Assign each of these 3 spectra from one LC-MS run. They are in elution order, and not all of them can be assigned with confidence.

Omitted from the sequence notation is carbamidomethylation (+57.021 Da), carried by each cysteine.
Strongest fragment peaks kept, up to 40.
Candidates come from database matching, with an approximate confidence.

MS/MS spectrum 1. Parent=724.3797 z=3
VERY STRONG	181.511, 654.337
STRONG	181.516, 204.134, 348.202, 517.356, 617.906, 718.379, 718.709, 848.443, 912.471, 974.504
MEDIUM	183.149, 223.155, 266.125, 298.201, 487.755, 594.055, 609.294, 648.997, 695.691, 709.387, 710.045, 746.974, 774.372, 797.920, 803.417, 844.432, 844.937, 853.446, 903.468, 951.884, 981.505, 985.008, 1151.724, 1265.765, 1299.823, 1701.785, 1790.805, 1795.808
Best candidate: no confident match
Measured neutral mass: 2170.117 Da

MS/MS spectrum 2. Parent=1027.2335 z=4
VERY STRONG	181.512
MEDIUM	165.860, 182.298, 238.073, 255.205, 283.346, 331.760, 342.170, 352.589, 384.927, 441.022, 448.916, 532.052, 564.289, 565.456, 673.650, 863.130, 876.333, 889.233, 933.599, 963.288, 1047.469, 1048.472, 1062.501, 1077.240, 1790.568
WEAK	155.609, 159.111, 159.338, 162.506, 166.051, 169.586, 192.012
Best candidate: none found
Measured neutral mass: 4104.905 Da

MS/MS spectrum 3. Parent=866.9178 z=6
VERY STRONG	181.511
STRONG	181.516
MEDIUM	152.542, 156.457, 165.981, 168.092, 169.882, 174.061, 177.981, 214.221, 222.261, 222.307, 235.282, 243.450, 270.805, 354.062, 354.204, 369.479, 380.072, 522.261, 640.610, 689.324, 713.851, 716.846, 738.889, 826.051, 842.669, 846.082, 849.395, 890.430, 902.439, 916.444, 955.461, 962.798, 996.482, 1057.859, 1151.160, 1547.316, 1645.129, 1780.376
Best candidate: unknown
Measured neutral mass: 5195.463 Da

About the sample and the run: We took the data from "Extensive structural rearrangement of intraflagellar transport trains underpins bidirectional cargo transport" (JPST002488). The sample was obtained from Chlamydomonas reinhardtii. The study determines the structure of retrograde intraflagellar transport trains in Chlamydomonas cilia using cryo-electron tomography and in situ cross-linking mass spectrometry. Cilia from a temperature-sensitive dynein-2 mutant, shifted to the restrictive temperature to enrich retrograde trains, were cross-linked with DSSO during deciliation. Size-exclusion fractions of the digest were analysed by LC-MS in two independent preparations. Sample conditions: strain: CC-4422 (dhc1b-3, mt+); genotype: dhc1b-3 temperature-sensitive dynein-2 heavy chain mutant; material: cilia; treatment: 34 °C for 10 hours, in situ DSSO cross-linking; medium: Tris-acetate-phosphate (TAP); extract: DSSO cross-linked peptides, size exclusion chromatography fraction; fraction: SEC A3. Digestion was done with trypsin. Instrument: Orbitrap Eclipse.